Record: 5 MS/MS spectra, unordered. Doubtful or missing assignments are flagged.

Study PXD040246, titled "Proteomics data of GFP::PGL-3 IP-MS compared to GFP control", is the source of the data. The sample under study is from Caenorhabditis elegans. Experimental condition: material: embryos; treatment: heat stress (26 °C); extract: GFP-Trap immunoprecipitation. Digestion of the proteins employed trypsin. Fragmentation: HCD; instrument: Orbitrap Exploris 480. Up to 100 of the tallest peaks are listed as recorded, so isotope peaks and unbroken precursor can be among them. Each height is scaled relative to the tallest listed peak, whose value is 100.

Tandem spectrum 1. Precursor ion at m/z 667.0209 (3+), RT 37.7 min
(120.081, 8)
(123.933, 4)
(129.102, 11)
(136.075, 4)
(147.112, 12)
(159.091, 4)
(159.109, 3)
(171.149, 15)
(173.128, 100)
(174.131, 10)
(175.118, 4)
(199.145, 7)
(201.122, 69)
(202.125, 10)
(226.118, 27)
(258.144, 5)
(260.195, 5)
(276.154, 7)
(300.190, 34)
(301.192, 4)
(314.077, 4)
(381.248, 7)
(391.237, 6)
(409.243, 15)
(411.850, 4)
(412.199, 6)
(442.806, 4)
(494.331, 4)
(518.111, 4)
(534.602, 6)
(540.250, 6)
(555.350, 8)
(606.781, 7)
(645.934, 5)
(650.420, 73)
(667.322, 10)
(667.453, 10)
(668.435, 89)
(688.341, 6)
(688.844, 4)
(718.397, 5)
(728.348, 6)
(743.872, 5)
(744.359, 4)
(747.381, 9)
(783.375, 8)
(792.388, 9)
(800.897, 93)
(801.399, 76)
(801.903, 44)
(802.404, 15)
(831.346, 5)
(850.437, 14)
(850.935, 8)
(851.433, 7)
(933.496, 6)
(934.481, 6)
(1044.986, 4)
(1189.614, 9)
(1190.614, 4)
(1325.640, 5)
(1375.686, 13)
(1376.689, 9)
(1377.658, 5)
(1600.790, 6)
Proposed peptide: TVVVPQWQQK(cm)TQEIEK
Estimated confidence: 0.75
Runners-up: other (confidence 0.25)
Matched peaks: y1-H2O = 129.10 | y1 = 147.11 | imm. W = 159.09 | VV-CO internal = 171.15 | a2 = 173.13 | a2 13C = 174.13 | VV internal = 199.15 | b2 = 201.12 | b2 13C = 202.13 | PQ internal = 226.12 | y2-H2O = 258.14 | y2 = 276.15 | b3 = 300.19 | b3 13C = 301.19 | b4-H2O = 381.25 | PQW internal = 412.20 | PQWQ internal = 540.25 | y10²⁺ = 688.34 | y10²⁺ 13C = 688.84 | y11-NH3²⁺ = 743.87 | y6 = 747.38 | y12-NH3²⁺ = 792.39 | y12²⁺ = 800.90 | y12²⁺ 13C = 801.40 | y12²⁺ 13C2 = 801.90 | y12²⁺ 13C3 = 802.40 | y13²⁺ = 850.44 | y13²⁺ 13C = 850.94 | y13²⁺ 13C2 = 851.43 | y7 = 933.50 | y9 = 1189.61 | y9 13C = 1190.61 | y10 = 1375.69 | y10 13C = 1376.69 | y12 = 1600.79

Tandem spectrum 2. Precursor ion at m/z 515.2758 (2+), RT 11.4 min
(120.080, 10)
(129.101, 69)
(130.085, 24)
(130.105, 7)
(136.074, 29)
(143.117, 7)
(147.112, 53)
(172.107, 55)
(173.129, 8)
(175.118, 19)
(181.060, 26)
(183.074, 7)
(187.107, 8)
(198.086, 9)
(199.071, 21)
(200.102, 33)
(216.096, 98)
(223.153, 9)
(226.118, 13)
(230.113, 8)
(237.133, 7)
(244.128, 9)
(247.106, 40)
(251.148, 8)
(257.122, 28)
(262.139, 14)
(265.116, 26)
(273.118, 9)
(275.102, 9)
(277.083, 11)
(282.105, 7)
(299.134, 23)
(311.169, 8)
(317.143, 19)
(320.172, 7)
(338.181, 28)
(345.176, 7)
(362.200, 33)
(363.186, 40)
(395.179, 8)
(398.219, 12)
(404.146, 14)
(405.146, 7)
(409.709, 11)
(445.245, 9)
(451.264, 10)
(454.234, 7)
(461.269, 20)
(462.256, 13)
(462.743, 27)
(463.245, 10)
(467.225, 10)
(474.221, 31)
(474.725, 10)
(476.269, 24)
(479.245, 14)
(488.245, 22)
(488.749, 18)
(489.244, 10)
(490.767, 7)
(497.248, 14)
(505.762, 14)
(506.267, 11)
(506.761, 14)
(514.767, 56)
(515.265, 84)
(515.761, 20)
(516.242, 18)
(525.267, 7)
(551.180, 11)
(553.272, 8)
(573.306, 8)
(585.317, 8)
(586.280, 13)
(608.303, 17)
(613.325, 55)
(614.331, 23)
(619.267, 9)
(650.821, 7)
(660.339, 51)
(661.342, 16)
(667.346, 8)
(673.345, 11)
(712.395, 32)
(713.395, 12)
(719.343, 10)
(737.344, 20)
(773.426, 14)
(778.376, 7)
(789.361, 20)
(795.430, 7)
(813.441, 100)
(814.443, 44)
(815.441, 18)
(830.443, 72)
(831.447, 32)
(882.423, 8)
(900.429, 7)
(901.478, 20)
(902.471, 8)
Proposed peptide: SQTVHITDK at M+1
Estimated confidence: 0.99
Runners-up: n/a
Matched peaks: y1-H2O = 129.10 | y1-NH3 = 130.09 | y1-H2O 13C = 130.11 | y1 = 147.11 | b2-H2O = 198.09 | b2-NH3 = 199.07 | b2 = 216.10 | y2-H2O = 244.13 | y2 = 262.14 | b3-H2O = 299.13 | b3 = 317.14 | TVH-H2O internal = 320.17 | TVH internal = 338.18 | y3-H2O = 345.18 | y3 = 363.19 | y7-H2O²⁺ = 398.22 | TVHI internal = 451.26 | y8-NH3²⁺ = 462.74 | y8-NH3²⁺ 13C = 463.25 | HITD internal = 467.23 | y4 = 476.27 | precursor-H2O²⁺ = 505.76 | precursor-H2O²⁺ 13C = 506.27 | precursor²⁺ = 514.77 | precursor²⁺ 13C = 515.27 | precursor²⁺ 13C2 = 515.76 | b5 = 553.27 | y5 = 613.33 | y5 13C = 614.33 | y6 = 712.40 | y6 13C = 713.40 | y7-H2O = 795.43 | y7 = 813.44 | y7 13C = 814.44 | y7 13C2 = 815.44 | b8 = 882.42

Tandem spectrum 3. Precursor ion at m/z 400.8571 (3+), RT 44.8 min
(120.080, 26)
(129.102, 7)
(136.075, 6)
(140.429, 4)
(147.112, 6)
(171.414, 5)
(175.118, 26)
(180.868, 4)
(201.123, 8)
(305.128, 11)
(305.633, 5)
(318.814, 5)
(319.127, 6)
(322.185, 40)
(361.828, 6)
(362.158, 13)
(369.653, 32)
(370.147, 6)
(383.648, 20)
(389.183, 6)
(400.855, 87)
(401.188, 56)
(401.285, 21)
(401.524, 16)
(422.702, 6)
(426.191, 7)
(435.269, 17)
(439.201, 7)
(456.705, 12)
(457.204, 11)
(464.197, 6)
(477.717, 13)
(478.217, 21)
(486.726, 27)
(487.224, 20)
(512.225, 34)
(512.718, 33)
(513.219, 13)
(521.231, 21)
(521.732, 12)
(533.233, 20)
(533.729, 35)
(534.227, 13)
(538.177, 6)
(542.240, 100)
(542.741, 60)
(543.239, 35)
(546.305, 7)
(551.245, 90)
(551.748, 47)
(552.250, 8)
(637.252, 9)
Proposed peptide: VEQLEEIFR, carrying a calcium ion in place of two protons (+37.947 Da) at an undetermined site
Estimated confidence: 0.90
Runners-up: n/a
Matched peaks: imm. F = 120.08 | y1 = 175.12 | a2 = 201.12 | y2 = 322.19 | precursor³⁺ = 400.86 | precursor³⁺ 13C = 401.19 | precursor³⁺ 13C2 = 401.52 | y6²⁺ = 422.70 | y3 = 435.27 | y7-H2O²⁺ = 477.72 | y7-NH3²⁺ = 478.22 | y7²⁺ = 486.73 | y7²⁺ 13C = 487.22 | EQLE(ca) internal = 538.18 | y8-H2O²⁺ = 542.24 | y8-H2O²⁺ 13C = 542.74 | y8-H2O²⁺ 13C2 = 543.24 | y4-H2O = 546.31 | y8²⁺ = 551.25 | y8²⁺ 13C = 551.75 | y8²⁺ 13C2 = 552.25 | b5 = 637.25

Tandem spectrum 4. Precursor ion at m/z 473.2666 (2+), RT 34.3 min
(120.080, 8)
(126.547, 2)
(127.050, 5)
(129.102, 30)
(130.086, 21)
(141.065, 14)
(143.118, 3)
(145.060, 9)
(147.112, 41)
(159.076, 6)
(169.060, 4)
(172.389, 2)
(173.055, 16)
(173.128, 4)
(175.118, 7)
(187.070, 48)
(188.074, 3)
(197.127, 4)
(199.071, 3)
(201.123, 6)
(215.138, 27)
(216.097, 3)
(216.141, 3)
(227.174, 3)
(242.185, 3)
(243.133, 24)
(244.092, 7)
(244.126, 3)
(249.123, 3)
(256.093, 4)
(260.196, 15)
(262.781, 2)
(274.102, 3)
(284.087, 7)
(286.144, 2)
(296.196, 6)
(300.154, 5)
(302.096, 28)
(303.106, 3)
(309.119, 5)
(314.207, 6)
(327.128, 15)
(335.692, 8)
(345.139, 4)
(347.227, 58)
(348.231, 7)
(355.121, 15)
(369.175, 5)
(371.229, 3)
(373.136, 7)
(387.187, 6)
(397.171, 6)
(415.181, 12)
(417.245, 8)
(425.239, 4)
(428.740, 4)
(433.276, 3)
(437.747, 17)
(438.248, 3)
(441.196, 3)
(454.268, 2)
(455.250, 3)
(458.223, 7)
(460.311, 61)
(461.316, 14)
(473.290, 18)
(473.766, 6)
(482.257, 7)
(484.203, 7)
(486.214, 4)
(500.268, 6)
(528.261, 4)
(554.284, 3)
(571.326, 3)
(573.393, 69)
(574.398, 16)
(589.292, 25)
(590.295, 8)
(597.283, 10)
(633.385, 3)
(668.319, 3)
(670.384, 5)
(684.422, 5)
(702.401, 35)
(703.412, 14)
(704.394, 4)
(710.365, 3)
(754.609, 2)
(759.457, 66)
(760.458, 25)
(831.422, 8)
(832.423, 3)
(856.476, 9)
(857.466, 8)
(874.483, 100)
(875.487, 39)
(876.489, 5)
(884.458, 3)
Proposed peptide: AN(deam)GEILSIK
Estimated confidence: 0.99
Runners-up: n/a
Matched peaks: y1-H2O = 129.10 | y1-NH3 = 130.09 | N(deam)G-CO internal = 145.06 | y1 = 147.11 | a2 = 159.08 | b2-H2O = 169.06 | N(deam)G internal = 173.06 | LS-CO internal = 173.13 | b2 = 187.07 | b2 13C = 188.07 | LS internal = 201.12 | EI-CO internal = 215.14 | a3 = 216.10 | EI-CO internal 13C = 216.14 | IL internal = 227.17 | y2-H2O = 242.19 | EI internal = 243.13 | b3 = 244.09 | y2 = 260.20 | N(deam)GE-H2O internal = 284.09 | ILS-H2O internal = 296.20 | GEI internal = 300.15 | N(deam)GE internal = 302.10 | ILS internal = 314.21 | a4 = 345.14 | y3 = 347.23 | y3 13C = 348.23 | b4-H2O = 355.12 | y7-H2O²⁺ = 371.23 | b4 = 373.14 | N(deam)GEI internal = 415.18 | y8-H2O²⁺ = 428.74 | y8²⁺ = 437.75 | y8²⁺ 13C = 438.25 | a5 = 458.22 | y4 = 460.31 | y4 13C = 461.32 | b5 = 486.21 | y5 = 573.39 | y5 13C = 574.40 | b7-H2O = 668.32 | y6-H2O = 684.42 | y7 = 759.46 | y7 13C = 760.46 | y8-H2O = 856.48 | y8 = 874.48 | y8 13C = 875.49 | y8 13C2 = 876.49

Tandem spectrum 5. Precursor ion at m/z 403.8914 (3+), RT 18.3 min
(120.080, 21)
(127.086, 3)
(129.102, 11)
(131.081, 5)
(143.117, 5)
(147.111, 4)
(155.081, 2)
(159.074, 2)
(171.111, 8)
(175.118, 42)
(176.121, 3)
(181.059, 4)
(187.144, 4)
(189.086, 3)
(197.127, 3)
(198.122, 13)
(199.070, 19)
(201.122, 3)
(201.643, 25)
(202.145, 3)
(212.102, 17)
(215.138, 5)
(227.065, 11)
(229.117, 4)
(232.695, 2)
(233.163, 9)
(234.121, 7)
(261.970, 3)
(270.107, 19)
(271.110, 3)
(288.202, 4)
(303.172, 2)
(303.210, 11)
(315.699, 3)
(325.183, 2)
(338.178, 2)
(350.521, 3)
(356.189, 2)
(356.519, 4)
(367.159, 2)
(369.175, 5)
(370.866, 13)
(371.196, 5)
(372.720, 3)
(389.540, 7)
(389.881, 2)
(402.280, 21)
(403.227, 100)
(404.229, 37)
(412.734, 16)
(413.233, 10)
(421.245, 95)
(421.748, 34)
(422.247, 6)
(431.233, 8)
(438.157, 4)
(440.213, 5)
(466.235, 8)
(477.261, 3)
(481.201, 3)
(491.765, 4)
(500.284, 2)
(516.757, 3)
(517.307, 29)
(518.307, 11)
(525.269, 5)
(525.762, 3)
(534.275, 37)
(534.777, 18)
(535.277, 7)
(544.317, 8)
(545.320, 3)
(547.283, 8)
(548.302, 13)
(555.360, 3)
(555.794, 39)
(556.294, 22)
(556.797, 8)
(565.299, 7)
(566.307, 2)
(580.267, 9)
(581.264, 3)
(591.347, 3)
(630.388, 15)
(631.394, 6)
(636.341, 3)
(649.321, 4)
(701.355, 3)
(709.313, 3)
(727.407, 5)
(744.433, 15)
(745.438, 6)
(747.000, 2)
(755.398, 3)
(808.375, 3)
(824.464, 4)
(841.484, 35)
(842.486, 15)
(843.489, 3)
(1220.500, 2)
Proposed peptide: VAT(-h2o)DPNLDVKR
Estimated confidence: 0.55
Runners-up: VATD(-h2o)PNLDVKR (confidence 0.30)
Too few site-determining ions to place the modification firmly.
Matched peaks (best match): AT(-h2o)-CO internal = 127.09 | a2 = 143.12 | AT(-h2o) internal = 155.08 | b2 = 171.11 | y1 = 175.12 | y1 13C = 176.12 | T(-h2o)D-H2O internal = 181.06 | T(-h2o)D internal = 199.07 | LD-CO internal = 201.12 | y3²⁺ = 201.64 | y3²⁺ 13C = 202.15 | PN internal = 212.10 | LD internal = 229.12 | AT(-h2o)D internal = 270.11 | AT(-h2o)D internal 13C = 271.11 | y2 = 303.21 | y5²⁺ = 315.70 | PNL internal = 325.18 | AT(-h2o)DP internal = 367.16 | b4 = 369.18 | y10³⁺ = 370.87 | y6²⁺ = 372.72 | y3 = 402.28 | y7-NH3²⁺ = 412.73 | y7-NH3²⁺ 13C = 413.23 | y7²⁺ = 421.25 | y7²⁺ 13C = 421.75 | y7²⁺ 13C2 = 422.25 | DPNL internal = 440.21 | y4-NH3 = 500.28 | y4 = 517.31 | y4 13C = 518.31 | y10-NH3²⁺ = 547.28 | y10²⁺ = 555.79 | y10²⁺ 13C = 556.29 | y10²⁺ 13C2 = 556.80 | b6 = 580.27 | y5 = 630.39 | y5 13C = 631.39 | y6-NH3 = 727.41 | y6 = 744.43 | y6 13C = 745.44 | b8 = 808.38 | y7-NH3 = 824.46 | y7 = 841.48 | y7 13C = 842.49 | y7 13C2 = 843.49